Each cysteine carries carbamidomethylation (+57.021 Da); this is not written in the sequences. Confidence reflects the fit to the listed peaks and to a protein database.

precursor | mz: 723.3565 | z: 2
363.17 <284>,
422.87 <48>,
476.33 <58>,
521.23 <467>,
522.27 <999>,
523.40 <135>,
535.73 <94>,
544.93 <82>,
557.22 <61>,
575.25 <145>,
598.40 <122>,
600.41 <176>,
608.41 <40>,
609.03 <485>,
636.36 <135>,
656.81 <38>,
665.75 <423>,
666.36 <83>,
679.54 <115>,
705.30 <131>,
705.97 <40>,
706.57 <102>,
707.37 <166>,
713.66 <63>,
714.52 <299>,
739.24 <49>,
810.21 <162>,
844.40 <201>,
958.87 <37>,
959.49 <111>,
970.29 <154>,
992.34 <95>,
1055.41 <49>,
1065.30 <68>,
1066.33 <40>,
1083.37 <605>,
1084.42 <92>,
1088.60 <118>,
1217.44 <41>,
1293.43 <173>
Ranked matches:
1. DLEEDHACIPIK[Label:13C(6)] (prob. 99%)
Mods: a heavy SILAC label on K12
Formula: C55[13C]6H98N16O22S
Calculated mass: 1444.6964 Da
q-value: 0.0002
Taxon: Mus musculus
Observed mass: 1444.698 Da
Peak annotations: 1083.37 -> b9+ | 609.03 -> y10++ | 665.75 -> y11++ | 714.52 -> prec-H2O++ | 363.17 -> y3+ | 844.40 -> y7+ | 600.41 -> y10-H2O++ | 1293.43 -> b11+ | 707.37 -> y6+ | 810.21 -> b7+ | 970.29 -> b8+ | 636.36 -> y5+ | 1088.60 -> y9+ | 959.49 -> y8+ | 535.73 -> y9-H2O++ | 1084.42 -> b9+ 13C | 544.93 -> y9++ | 1065.30 -> b9-H2O+ | 476.33 -> y4+ | 1055.41 -> a9+ | 739.24 -> b6+ | 422.87 -> y7++ | 1217.44 -> y10+ | 1066.33 -> b9-H2O+ 13C | 656.81 -> y11-H2O++

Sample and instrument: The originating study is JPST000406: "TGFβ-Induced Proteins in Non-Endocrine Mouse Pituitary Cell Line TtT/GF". The sample analysed here came from Mus musculus. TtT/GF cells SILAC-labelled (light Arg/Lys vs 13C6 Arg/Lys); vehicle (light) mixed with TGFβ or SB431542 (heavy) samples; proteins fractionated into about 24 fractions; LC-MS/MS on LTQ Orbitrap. The sample: strain: TtT/GF; material: cultured cells; silac mix: vehicle (light) and SB431542 TGFβ receptor I inhibitor (heavy); fraction: fraction 2. Proteolysis was carried out with trypsin. MS used: LTQ Orbitrap. Low-resolution MS/MS; allow 0.5 m/z on fragment masses.